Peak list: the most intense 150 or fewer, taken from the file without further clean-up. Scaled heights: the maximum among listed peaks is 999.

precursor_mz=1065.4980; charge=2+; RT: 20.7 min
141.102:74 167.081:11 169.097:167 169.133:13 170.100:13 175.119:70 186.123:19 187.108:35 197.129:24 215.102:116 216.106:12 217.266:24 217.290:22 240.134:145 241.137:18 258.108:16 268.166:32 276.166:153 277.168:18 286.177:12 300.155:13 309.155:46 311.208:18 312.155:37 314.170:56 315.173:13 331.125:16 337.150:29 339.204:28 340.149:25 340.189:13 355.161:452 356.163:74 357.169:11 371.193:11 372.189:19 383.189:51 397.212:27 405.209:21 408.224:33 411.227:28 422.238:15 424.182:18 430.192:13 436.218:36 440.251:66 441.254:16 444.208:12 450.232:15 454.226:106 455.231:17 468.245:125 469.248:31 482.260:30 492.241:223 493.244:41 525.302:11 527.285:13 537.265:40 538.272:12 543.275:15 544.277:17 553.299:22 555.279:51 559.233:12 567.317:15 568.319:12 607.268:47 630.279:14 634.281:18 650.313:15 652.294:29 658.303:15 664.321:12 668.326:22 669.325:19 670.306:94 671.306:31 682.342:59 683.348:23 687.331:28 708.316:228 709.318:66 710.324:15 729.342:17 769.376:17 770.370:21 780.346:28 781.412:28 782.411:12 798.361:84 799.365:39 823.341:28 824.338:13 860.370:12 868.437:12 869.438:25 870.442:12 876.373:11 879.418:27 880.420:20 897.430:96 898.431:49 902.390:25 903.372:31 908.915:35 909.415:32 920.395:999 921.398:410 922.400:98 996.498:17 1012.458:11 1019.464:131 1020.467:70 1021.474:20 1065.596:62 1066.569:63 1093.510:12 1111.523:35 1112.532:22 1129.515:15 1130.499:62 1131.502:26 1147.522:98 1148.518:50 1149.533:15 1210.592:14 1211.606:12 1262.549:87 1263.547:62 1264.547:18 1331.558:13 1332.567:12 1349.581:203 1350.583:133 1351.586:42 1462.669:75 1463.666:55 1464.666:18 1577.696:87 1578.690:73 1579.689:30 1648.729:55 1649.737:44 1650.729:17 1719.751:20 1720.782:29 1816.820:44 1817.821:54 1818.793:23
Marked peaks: internal PA-CO = 141.102, internal PA = 169.097, internal VP-CO = 169.133, internal PA 13C = 170.100, y1+ = 175.119, a2+ = 187.108, internal VP = 197.129, b2+ = 215.102, b2+ 13C = 216.106, internal PAA = 240.134, internal PAA 13C = 241.137, internal AAD = 258.108, internal VPA = 268.166, y2+ = 276.166, y2+ 13C = 277.168, a3+ = 286.177, internal ADL = 300.155, internal DVP = 312.155, b3+ = 314.170, b3+ 13C = 315.173, internal SDQ = 331.125, internal VPAA = 339.204, internal PAAD = 355.161, internal PAAD 13C = 356.163, internal PAAD 13C2 = 357.169, internal AADL = 371.193, y3+ = 405.209, b4+ = 411.227, internal SDQV = 430.192, internal LSDQ = 444.208, internal PAADL = 468.245, internal PAADL 13C = 469.248, b5+ = 482.260, y4+ = 492.241, y4+ 13C = 493.244, a6+ = 525.302, b6+ = 553.299, internal PAADLS = 555.279, y5+ = 607.268, b7-H2O+ = 650.313, b7+ = 668.326, b7+ 13C = 669.325, y6+ = 708.316, y6+ 13C = 709.318, y6+ 13C2 = 710.324, y14-H2O++ = 780.346, b8+ = 781.412, b8+ 13C = 782.411, y7+ = 823.341, y7+ 13C = 824.338, b9+ = 868.437, y8-H2O+ = 902.390, y8-NH3+ = 903.372, y17++ = 908.915, y17++ 13C = 909.415, y8+ = 920.395, y8+ 13C = 921.398, y8+ 13C2 = 922.400, y9+ = 1019.464, y9+ 13C = 1020.467, y9+ 13C2 = 1021.474, b11-H2O+ = 1093.510, b11+ = 1111.523, b11+ 13C = 1112.532, y10-H2O+ = 1129.515, y10-NH3+ = 1130.499, y10-NH3+ 13C = 1131.502, y10+ = 1147.522, y10+ 13C = 1148.518, b12+ = 1210.592, y11+ = 1262.549, y11+ 13C = 1263.547, y11+ 13C2 = 1264.547, y12+ = 1349.581, y12+ 13C = 1350.583, y12+ 13C2 = 1351.586, y13+ = 1462.669, y13+ 13C = 1463.666, y13+ 13C2 = 1464.666, y14+ = 1577.696, y14+ 13C = 1578.690, y14+ 13C2 = 1579.689, y15+ = 1648.729, y15+ 13C = 1649.737, y15+ 13C2 = 1650.729, y17+ = 1816.820, y17+ 13C = 1817.821
Sequences that fit:
* VDVPAADLSDQVPDTDSETR (very high, 99%)
Calculated monoisotopic mass: 2128.9760 Da
Error: +2.5 ppm
Matched intensity: 77%
Cleavages seen: 18 of 19

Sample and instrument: Sample source (organism): Mus musculus. Sample details: strain: E14 embryonic stem cells; material: cells; treatment: bait: 3HA-Ssrp1; extract: anti-HA immunoprecipitation. Proteins were cut into peptides with trypsin. The spectra come from Q Exactive, and fragmentation was by HCD.